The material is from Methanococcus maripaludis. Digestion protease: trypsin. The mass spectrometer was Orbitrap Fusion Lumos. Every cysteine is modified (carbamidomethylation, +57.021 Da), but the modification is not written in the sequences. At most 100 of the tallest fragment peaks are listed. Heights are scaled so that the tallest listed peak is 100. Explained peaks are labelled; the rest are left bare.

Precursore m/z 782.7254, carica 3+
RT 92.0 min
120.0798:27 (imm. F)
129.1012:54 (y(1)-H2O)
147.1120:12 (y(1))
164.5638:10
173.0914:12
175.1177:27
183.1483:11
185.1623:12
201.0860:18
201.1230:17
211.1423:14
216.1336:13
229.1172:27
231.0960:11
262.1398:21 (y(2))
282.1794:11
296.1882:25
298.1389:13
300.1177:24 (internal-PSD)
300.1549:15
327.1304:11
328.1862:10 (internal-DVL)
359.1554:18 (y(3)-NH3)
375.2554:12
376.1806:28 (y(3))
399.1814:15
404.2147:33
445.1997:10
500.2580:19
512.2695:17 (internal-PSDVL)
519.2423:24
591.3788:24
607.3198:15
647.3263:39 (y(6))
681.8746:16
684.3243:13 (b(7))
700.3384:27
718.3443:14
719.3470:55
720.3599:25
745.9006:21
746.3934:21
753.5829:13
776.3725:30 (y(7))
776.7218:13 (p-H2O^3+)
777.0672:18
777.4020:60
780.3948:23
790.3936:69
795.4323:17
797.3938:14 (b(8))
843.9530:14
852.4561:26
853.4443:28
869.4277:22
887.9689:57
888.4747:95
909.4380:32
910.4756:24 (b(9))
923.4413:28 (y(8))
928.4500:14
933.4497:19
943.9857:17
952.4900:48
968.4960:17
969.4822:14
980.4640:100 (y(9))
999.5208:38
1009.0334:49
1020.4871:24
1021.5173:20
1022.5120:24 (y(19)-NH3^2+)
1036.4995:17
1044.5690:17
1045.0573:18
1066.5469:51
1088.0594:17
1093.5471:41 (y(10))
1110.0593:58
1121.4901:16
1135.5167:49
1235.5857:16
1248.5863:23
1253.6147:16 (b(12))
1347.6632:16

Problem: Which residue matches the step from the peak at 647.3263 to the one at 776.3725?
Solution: It works out to 129.0462, which fits glutamate (E) (residue mass 129.0426).

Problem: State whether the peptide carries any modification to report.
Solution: No reportable modification.

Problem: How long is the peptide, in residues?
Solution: Length: 22 residues.

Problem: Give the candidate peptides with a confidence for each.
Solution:
* GDLPSDVLLDEVIGFEGTINDK	0.99

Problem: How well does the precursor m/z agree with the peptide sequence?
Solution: m/z calculated: 782.7286. Resulting error: -4.0 ppm.

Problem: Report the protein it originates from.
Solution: DNA polymerase II small subunit (DP1, Q6M1A8), residues 270 to 291.

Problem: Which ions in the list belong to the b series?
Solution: b7, b8, b9 and b12.

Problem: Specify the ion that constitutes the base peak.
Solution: The m/z 980.4640 peak is y(9), meaning the last 9 residues (GFEGTINDK), charge 1+.